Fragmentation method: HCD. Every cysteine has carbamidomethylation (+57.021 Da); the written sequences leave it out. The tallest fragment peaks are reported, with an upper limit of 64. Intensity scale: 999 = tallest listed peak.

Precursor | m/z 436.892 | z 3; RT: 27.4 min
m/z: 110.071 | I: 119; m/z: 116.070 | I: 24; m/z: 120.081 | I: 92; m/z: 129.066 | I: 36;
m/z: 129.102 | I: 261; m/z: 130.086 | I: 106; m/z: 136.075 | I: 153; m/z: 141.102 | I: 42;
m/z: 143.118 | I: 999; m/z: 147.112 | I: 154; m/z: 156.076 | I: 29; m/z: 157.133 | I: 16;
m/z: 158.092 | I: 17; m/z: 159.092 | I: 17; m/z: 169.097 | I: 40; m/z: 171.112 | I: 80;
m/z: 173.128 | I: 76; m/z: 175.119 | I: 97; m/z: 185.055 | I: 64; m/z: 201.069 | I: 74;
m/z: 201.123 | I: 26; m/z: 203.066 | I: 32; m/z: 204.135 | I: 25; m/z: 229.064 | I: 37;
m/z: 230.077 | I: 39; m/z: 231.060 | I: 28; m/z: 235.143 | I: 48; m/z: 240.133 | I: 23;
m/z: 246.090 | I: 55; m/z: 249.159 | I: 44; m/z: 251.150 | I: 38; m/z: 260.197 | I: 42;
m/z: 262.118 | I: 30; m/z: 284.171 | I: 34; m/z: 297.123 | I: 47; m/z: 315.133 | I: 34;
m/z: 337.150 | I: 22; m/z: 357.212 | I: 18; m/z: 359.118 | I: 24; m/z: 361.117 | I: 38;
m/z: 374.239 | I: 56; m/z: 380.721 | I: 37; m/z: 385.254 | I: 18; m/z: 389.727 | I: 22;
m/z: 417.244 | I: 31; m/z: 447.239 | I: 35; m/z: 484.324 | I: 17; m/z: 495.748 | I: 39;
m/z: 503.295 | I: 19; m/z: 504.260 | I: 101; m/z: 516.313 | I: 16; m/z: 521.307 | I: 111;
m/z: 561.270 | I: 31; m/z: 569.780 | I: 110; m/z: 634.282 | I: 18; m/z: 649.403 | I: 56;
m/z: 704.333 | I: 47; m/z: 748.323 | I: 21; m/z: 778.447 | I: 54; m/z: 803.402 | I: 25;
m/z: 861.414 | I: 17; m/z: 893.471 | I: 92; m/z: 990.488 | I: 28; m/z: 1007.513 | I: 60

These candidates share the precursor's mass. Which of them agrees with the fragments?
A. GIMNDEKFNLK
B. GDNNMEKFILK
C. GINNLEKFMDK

Answer: A

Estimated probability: 0.99
Peak identities: 120.08 imm(F) | 129.10 y1-H2O | 130.09 y1-NH3 | 143.12 a2 | 147.11 y1 | 171.11 b2 | 230.08 internal-ND | 246.09 internal-MN | 260.20 y2 | 262.12 internal-FN | 357.21 y3-NH3 | 359.12 internal-NDE | 361.12 internal-MND | 374.24 y3 | 380.72 y6-H2O^2 | 389.73 y6^2 | 447.24 y7^2 | 495.75 y8-NH3^2 | 503.30 y4-H2O | 504.26 y8^2 | 521.31 y4 | 561.27 y9-NH3^2 | 569.78 y9^2 | 649.40 y5 | 778.45 y6 | 893.47 y7 | 990.49 y8-NH3 | 1007.51 y8